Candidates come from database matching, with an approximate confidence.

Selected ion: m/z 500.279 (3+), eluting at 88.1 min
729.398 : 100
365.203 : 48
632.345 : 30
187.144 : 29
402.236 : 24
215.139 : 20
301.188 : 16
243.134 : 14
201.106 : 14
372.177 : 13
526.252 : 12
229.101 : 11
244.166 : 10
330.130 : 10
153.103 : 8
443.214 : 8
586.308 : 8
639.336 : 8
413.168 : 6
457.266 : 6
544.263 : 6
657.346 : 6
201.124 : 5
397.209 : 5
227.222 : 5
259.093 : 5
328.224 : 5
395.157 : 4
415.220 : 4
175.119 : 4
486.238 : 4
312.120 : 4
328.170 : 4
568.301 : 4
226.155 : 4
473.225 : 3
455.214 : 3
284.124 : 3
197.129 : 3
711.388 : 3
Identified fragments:
244.166	y_2
301.188	y_3
402.236	y_4
632.345	y_6
729.398	y_7
365.203	y_7^2
215.139	b_2
328.224	b_3
457.266	b_4
586.308	b_5
657.346	b_6
226.155	y_2-H2O
711.388	y_7-H2O
197.129	b_2-H2O
568.301	b_5-H2O
639.336	b_6-H2O
187.144	a_2
201.106	internal PM-CO
201.124	internal VT
229.101	internal PM
243.134	internal IE
259.093	internal EE
312.120	internal EEA-H2O
328.170	internal PMV
330.130	internal EEA
372.177	internal IEE
443.214	internal IEEA
486.238	internal PMVTG
Candidate: TIIEEAIPMVTGPK, firm, 99%
Mods: none; Observed mass: 1497.815 Da

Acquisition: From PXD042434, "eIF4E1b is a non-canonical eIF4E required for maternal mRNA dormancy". Organism of origin: Danio rerio. The protease used was trypsin. Fragmentation was carried out by HCD.